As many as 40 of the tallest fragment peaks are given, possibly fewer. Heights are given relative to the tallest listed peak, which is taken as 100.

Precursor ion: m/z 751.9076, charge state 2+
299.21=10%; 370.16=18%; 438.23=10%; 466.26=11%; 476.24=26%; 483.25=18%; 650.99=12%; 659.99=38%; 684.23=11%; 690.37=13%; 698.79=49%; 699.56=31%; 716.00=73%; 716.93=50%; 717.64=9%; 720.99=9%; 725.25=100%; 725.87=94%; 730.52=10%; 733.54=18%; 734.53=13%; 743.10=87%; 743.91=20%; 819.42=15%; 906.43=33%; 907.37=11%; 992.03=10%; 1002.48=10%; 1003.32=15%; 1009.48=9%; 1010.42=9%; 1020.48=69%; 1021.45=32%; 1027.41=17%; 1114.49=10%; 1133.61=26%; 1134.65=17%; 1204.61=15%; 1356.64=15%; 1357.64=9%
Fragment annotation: {"743.10": "precursor-18^2", "1020.48": "y9", "659.99": "y12^2", "906.43": "y8", "1021.45": "y9 13C", "1133.61": "y10", "476.24": "y4", "370.16": "b4", "483.25": "b5", "1134.65": "y10 13C", "1027.41": "b10", "1204.61": "y11", "1356.64": "b13", "819.42": "y7", "690.37": "y6", "650.99": "y12-18^2", "907.37": "y8 13C", "684.23": "b7", "466.26": "b5-17", "1114.49": "b11", "1002.48": "y9-18", "299.21": "b3", "1357.64": "b13 13C", "1009.48": "b10-18"}
Best hit: ALNALNSETLSELK, high, 99%
Elemental formula: C64H111N17O24 | Error: +1.2 ppm | Intensity explained: 51% | Cleavages seen: 10 of 13 | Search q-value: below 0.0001 | Order taken from the database: A1-L2, T9-L10, E12-L13

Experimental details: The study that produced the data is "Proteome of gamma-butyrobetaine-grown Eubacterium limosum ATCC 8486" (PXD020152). This sample is of Eubacterium limosum origin. The sample: strain: ATCC 8486; genome: CP019962.1; material: cells; treatment: gamma-butyrobetaine as growth substrate; dose: 50 mM; medium: defined anaerobic low salt medium. The proteins had been digested by trypsin. MS used: Orbitrap Fusion. Fragment tolerance: 0.5 m/z.